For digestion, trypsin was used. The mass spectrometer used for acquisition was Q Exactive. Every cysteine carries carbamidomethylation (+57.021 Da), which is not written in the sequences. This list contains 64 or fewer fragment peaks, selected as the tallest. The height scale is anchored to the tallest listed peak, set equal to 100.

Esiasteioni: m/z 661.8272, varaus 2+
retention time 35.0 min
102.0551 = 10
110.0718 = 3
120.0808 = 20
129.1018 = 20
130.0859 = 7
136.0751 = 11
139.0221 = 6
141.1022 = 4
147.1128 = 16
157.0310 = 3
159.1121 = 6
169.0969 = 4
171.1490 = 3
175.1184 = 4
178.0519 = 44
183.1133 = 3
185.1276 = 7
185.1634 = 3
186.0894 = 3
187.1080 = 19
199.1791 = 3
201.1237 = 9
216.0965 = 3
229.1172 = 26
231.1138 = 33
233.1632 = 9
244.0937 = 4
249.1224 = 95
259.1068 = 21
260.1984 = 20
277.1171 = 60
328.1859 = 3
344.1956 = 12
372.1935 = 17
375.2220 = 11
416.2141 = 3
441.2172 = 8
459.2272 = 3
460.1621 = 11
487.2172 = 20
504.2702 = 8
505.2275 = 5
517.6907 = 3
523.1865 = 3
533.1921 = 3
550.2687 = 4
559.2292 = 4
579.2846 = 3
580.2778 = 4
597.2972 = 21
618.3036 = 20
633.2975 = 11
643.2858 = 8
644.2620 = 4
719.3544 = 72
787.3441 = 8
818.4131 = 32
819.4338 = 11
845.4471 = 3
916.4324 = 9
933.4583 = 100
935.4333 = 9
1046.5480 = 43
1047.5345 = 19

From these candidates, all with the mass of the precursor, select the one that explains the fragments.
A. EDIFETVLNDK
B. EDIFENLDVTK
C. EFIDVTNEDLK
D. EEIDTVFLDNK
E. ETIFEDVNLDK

Choice C (EFIDVTNEDLK).

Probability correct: 0.99
Matched peaks: 102.0551 (a1), 120.0808 (immonium F), 129.1018 (y1-H2O), 130.0859 (y1-NH3), 147.1128 (y1), 183.1133 (VT-H2O internal), 201.1237 (VT internal), 216.0965 (TN internal), 229.1172 (ID internal), 244.0937 (NE internal), 249.1224 (a2), 259.1068 (b2-H2O), 260.1984 (y2), 277.1171 (b2), 328.1859 (IDV internal), 372.1935 (b3-H2O), 375.2220 (y3), 460.1621 (TNED internal), 487.2172 (b4-H2O), 504.2702 (y4), 505.2275 (b4), 597.2972 (y10++), 618.3036 (y5), 719.3544 (y6), 818.4131 (y7), 916.4324 (y8-NH3), 933.4583 (y8), 1046.5480 (y9)